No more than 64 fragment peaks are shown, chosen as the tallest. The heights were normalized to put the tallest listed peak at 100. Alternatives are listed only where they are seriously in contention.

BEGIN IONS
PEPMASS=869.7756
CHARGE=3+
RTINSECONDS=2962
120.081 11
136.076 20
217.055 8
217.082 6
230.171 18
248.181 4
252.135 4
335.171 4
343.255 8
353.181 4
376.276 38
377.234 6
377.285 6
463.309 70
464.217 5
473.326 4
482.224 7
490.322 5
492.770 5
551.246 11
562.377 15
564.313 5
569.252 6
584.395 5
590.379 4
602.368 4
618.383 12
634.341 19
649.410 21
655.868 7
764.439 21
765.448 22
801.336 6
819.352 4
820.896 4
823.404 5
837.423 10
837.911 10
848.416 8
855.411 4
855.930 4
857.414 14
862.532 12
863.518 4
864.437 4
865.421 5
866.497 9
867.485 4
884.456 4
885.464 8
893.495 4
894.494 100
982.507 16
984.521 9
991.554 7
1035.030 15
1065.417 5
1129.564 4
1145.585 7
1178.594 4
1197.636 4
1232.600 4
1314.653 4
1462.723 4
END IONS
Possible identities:
  (tmt)-LFQFEPPGTESYSMDSVSK(tmt) (prob. 0.99)
Formula: C112[13C]8H181N23[15N]2O37S
Error: +2.7 ppm
Share of listed intensity explained: 65%
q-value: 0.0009
From protein: N-acyl-aromatic-L-amino acid amidohydrolase (carboxylate-forming) (Acy3, Q5M876)
Residues: 154-172
Protein's organism: Rattus norvegicus
Observed mass: 2606.305 Da
Stretches of unproven order: P7-E10, S13-M14
Labelled peaks: 894.494 [b5]; 463.309 [y2]; 376.276 [y1]; 765.448 [b4]; 764.439 [y5]; 649.410 [y4]; 136.076 [imm(Y)]; 230.171 [intact tag]; 982.507 [y7]; 562.377 [y3]; 857.414 [y14^2]; 618.383 [b3]; 120.081 [imm(F)]; 866.497 [a5]; 848.416 [y14-18^2]; 343.255 [b1]; 482.224 [internal-PPGTE]; 991.554 [b6]; 1145.585 [y8]; 217.082 [internal-ES]; 490.322 [b2]; 353.181 [internal-PPGT]; 252.135 [internal-PPG]; 1232.600 [y9]

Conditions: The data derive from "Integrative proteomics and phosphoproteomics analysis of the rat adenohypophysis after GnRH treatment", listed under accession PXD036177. Organism: Rattus norvegicus. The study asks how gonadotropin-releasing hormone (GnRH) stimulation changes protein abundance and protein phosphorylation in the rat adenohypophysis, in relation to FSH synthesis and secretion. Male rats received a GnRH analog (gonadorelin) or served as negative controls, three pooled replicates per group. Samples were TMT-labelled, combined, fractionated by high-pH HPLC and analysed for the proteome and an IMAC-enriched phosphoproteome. Sample conditions: material: adenohypophysis; multiplexed conditions: negative control and GnRH (gonadorelin) treated. Proteins were subjected to digestion with trypsin. Fragment spectra were generated by HCD and measured on Q Exactive HF.